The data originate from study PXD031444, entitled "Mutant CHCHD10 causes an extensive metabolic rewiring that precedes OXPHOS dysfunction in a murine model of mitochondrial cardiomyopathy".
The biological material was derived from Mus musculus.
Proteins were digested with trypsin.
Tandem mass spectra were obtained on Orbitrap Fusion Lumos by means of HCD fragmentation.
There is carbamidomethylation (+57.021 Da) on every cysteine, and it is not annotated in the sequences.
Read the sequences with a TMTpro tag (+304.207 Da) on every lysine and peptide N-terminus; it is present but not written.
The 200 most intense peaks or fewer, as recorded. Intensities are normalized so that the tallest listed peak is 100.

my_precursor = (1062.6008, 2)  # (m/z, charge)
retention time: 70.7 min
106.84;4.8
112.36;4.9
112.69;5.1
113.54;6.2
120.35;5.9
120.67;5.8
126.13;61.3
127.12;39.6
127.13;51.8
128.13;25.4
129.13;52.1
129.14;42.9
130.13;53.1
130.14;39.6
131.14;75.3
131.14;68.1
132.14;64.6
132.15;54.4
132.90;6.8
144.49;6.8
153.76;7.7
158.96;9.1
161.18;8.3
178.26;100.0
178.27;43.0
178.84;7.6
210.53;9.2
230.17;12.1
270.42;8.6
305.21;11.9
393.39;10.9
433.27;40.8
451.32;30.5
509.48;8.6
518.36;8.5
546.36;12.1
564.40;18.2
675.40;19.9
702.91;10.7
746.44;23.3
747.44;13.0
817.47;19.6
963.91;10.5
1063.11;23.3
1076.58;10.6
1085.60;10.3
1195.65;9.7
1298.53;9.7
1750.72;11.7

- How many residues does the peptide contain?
  The peptide is 13 residues long.

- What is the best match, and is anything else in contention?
  1. QLEAAQMENQLLK [confident]

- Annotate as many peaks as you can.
  126.13 = reporter ion, 127.12 = reporter ion, 127.13 = reporter ion, 128.13 = reporter ion, 129.13 = reporter ion, 129.14 = reporter ion, 130.13 = reporter ion, 130.14 = reporter ion, 131.14 = reporter ion, 131.14 = reporter ion, 132.14 = reporter ion, 132.15 = reporter ion, 305.21 = tag ion, 433.27 = b1, 451.32 = y1, 518.36 = a2, 546.36 = b2, 564.40 = y2, 675.40 = b3, 746.44 = b4, 817.47 = b5, 1076.58 = b7